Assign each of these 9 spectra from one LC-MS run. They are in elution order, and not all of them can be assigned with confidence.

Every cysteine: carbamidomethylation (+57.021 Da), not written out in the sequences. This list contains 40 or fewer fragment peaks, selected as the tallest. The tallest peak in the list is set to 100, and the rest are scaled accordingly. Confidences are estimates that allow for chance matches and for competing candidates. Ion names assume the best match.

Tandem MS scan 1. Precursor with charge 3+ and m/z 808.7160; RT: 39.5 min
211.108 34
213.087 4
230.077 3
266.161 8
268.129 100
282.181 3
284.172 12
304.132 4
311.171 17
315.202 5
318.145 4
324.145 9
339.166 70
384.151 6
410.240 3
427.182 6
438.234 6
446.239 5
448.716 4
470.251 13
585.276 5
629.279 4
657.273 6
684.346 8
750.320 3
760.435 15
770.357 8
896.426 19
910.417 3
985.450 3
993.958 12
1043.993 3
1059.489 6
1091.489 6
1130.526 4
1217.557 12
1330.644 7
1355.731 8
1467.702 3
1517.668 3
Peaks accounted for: 284.172 (y2+), 470.251 (y3+), 585.276 (y4+), 684.346 (y5+), 896.426 (y7+), 448.716 (y7++), 1059.489 (y8+), 1130.526 (y9+), 1217.557 (y10+), 1330.644 (y11+), 1467.702 (y12+), 993.958 (y17++), 211.108 (b2+), 268.129 (b3+), 339.166 (b4+), 438.234 (b5+), 266.161 (y2-H2O+), 985.450 (y17-NH3++), 311.171 (a4+), 410.240 (a5+), 213.087 (internal PD), 324.145 (internal WH), 427.182 (internal PDVD), 750.320 (internal PDVDWH)
Peptide call: IN[-17.0265]GAVGNYNAHLSAYPDVDWHK (75%)

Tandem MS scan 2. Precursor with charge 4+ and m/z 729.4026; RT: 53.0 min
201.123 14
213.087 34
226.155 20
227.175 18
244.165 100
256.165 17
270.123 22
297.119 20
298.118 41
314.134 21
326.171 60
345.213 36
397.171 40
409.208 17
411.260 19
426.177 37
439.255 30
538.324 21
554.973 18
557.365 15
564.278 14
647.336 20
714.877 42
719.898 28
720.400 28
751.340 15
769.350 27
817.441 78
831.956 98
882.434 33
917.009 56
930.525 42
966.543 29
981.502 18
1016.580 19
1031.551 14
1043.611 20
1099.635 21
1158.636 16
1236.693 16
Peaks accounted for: 244.165 (y2+), 345.213 (y3+), 557.365 (y5+), 1099.635 (y10+), 1236.693 (y11+), 831.956 (y15++), 554.973 (y15+++), 917.009 (y17++), 966.543 (y18++), 769.350 (b6+), 882.434 (b7+), 981.502 (b8+), 226.155 (y2-H2O+), 298.118 (b2-H2O+), 426.177 (b3-H2O+), 751.340 (b6-H2O+), 213.087 (internal PD), 227.175 (internal LI), 256.165 (internal VVG), 314.134 (internal PTD), 326.171 (internal PDL), 411.260 (internal VITP), 439.255 (internal PDLI), 538.324 (internal PDLIV), 564.278 (internal PTDLH)
Peptide call: EWQPDLIVVGLPTDLHGKELDVITPK with an M+2 precursor (90%)
Modifications: none
Calculated mass: 2911.5695 Da
Matched intensity: 66%
Bond coverage: 10 of 25

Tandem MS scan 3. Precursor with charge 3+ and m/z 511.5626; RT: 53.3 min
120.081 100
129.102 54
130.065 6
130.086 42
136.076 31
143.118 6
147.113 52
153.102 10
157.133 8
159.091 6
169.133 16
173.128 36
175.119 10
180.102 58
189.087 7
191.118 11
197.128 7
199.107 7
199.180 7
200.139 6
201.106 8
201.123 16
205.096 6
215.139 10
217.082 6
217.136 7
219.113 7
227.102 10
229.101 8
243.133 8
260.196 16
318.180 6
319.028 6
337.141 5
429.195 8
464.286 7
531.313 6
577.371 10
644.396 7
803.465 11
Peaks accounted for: 147.113 (y1+), 260.196 (y2+), 464.286 (y4+), 577.371 (y5+), 803.465 (y7+), 129.102 (y1-H2O+), 130.086 (y1-NH3+), 217.136 (a2+), 318.180 (internal LGF), 120.081 (immonium F)
Peptide call: IMGDLM[+15.9949]PELGFLK, carrying an iron(III) ion in place of three protons (+52.911 Da) at an undetermined site (30%) / IM[+15.9949]GDLMPELGFLK plus an iron(III) ion in place of three protons (+52.911 Da), site not determined (10%)
The site of the modification is ambiguous.

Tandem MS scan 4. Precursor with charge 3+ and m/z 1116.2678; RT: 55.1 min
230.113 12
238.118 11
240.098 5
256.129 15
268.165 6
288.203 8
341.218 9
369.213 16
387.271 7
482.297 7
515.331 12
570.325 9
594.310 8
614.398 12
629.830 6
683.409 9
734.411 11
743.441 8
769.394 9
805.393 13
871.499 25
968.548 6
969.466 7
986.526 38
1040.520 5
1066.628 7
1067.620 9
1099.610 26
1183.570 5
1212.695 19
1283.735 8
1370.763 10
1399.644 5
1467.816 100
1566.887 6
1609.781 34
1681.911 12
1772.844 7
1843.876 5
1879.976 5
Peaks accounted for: 288.203 (y2+), 387.271 (y3+), 515.331 (y4+), 614.398 (y5+), 743.441 (y6+), 871.499 (y7+), 986.526 (y8+), 1099.610 (y9+), 1212.695 (y10+), 1283.735 (y11+), 1370.763 (y12+), 1467.816 (y13+), 734.411 (y13++), 1566.887 (y14+), 1681.911 (y15+), 570.325 (b5+), 683.409 (b6+), 968.548 (b9+), 1879.976 (b17+), 238.118 (internal PSA-H2O), 256.129 (internal PSA), 341.218 (internal QVL), 369.213 (internal PSAL), 482.297 (internal PSALI)
Peptide call: IKEQAIN[+0.9840]GLVEQNNIDVPSALIDQEVQVLR (85%)
Modifications: deamidation on N7
Calculated mass: 3345.7780 Da
Matched intensity: 73%
Bond coverage: 17 of 29

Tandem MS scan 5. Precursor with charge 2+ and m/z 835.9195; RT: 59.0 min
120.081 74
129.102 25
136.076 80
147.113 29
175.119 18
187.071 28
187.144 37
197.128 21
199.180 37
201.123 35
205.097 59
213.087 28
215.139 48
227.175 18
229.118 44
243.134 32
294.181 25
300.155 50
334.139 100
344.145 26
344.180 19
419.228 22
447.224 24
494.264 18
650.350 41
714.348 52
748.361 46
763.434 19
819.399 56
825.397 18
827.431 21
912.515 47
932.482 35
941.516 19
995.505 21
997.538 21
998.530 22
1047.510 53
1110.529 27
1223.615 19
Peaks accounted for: 147.113 (y1+), 294.181 (y2+), 825.397 (y7+), 995.505 (y9+), 1110.529 (y10+), 1223.615 (y11+), 205.097 (b2+), 334.139 (b3+), 447.224 (b4+), 129.102 (y1-H2O+), 714.348 (b7-H2O+), 827.431 (b8-H2O+), 419.228 (a4+), 300.155 (internal GEI), 120.081 (immonium F)
Peptide call: FGEIIDGLSSLEDFK with an M+1 precursor (99%)
Modifications: none
Calculated mass: 1668.8247 Da
Matched intensity: 40%
Bond coverage: 8 of 14

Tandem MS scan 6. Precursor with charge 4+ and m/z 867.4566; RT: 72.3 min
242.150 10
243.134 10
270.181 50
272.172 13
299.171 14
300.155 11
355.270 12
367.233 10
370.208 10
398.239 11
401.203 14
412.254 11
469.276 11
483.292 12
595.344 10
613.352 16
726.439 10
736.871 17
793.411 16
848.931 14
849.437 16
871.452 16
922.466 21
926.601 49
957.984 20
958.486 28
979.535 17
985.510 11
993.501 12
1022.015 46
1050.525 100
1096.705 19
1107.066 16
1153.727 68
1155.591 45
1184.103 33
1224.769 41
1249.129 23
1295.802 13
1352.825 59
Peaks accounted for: 979.535 (y8+), 848.931 (y14++), 922.466 (y15++), 957.984 (y16++), 993.501 (y17++), 1022.015 (y18++), 1050.525 (y19++), 1107.066 (y20++), 1155.591 (y21++), 1184.103 (y22++), 613.352 (b6+), 726.439 (b7+), 367.233 (b4-H2O+), 595.344 (b6-H2O+), 243.134 (internal LE), 299.171 (internal LGGA), 300.155 (internal ALD), 398.239 (internal NLLG), 401.203 (internal TALD), 849.437 (y14++ M+1), 958.486 (y16++ M+1)
Peptide call: IVTALDIMLEGPLGGAAFNNEFGRPNLLGYFR with an M+1 precursor (90%)
Modifications: none
Calculated mass: 3464.7915 Da
Matched intensity: 51%
Bond coverage: 12 of 31

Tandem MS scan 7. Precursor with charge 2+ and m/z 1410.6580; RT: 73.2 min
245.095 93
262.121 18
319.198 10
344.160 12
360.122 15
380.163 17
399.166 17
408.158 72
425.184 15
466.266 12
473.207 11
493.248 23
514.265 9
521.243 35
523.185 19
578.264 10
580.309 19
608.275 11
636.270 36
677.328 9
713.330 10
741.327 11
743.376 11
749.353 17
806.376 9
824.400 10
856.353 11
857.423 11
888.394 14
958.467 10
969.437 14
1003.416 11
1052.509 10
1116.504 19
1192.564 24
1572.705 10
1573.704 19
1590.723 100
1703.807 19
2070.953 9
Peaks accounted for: 319.198 (y3+), 466.266 (y4+), 580.309 (y5+), 743.376 (y6+), 857.423 (y7+), 958.467 (y8+), 1192.564 (y10+), 1590.723 (y13+), 1703.807 (y14+), 2070.953 (y17+), 473.207 (b4+), 636.270 (b5+), 749.353 (b6+), 806.376 (b7+), 969.437 (b8+), 1116.504 (b9+), 1572.705 (y13-H2O+), 1573.704 (y13-NH3+), 1052.509 (b9-CH4SO+), 608.275 (a5+), 245.095 (internal PM[+15.9949]), 360.122 (internal DPM[+15.9949]), 399.166 (internal PWD), 408.158 (internal PM[+15.9949]Y), 425.184 (internal YNF), 521.243 (internal PM[+15.9949]YL), 523.185 (internal DPM[+15.9949]Y), 578.264 (internal PM[+15.9949]YLG), 741.327 (internal PM[+15.9949]YLGY)
Peptide call: IDPM[+15.9949]YLGYFIPWDSFTNYNFATK with an M+1 precursor (98%)
Modifications: oxidation on M4
Calculated mass: 2818.2989 Da
Matched intensity: 82%
Bond coverage: 14 of 22

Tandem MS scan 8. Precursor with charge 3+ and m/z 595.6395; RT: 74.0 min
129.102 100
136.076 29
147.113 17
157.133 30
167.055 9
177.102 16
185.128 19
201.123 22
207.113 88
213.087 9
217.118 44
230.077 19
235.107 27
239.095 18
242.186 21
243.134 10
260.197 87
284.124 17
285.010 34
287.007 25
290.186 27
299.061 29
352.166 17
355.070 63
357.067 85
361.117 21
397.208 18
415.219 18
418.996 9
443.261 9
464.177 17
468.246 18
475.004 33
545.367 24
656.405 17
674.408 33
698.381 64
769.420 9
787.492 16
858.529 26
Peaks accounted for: 260.197 (y2+), 545.367 (y5+), 674.408 (y6+), 787.492 (y7+), 858.529 (y8+), 235.107 (b2+), 464.177 (b4+), 242.186 (y2-H2O+), 207.113 (a2+), 361.117 (internal NDM), 415.219 (internal ALET)
Peptide call: SFNDMMTVALETAIKL with an M+1 precursor (90%)
Modifications: none
Calculated mass: 1782.8896 Da
Matched intensity: 32%
Bond coverage: 7 of 15

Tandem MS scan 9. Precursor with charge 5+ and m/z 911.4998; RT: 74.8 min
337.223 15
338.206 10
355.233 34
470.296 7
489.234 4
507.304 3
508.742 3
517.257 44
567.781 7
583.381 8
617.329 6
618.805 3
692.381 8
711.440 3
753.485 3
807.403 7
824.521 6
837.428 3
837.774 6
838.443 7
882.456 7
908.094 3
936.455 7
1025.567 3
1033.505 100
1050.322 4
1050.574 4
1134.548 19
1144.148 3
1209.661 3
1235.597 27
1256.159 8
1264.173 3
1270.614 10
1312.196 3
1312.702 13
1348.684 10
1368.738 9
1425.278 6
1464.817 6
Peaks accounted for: 507.304 (y4+), 692.381 (y6+), 807.403 (y7+), 936.455 (y8+), 1033.505 (y9+), 517.257 (y9++), 1134.548 (y10+), 567.781 (y10++), 1235.597 (y11+), 1348.684 (y12+), 355.233 (b3+), 508.742 (y9-NH3++), 337.223 (b3-H2O+), 338.206 (b3-NH3+), 470.296 (internal IKDI), 489.234 (internal PIYD), 617.329 (internal PIYDK)
Peptide call: QLLPIYDKPM[+15.9949]VFYPISTLMLAGIKDILIITTPEDNAGFKR with an M+2 precursor (30%) / QLLPIYDKPMVFYPISTLM[+15.9949]LAGIKDILIITTPEDNAGFKR with an M+2 precursor (30%)
The site of the modification is ambiguous.

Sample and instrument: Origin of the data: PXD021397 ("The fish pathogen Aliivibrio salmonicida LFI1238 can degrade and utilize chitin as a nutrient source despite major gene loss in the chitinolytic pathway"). The sample originates from Aliivibrio salmonicida LFI1238. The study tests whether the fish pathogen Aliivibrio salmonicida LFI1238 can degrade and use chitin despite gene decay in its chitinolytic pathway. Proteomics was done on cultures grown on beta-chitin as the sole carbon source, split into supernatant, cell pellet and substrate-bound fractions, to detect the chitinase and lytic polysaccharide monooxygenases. Experimental condition: strain: LFI1238; medium: minimal medium with 1% beta-chitin as sole carbon source; time: mid-exponential phase. Cleavage enzyme: trypsin. Tandem mass spectra were obtained on Q Exactive by means of HCD fragmentation.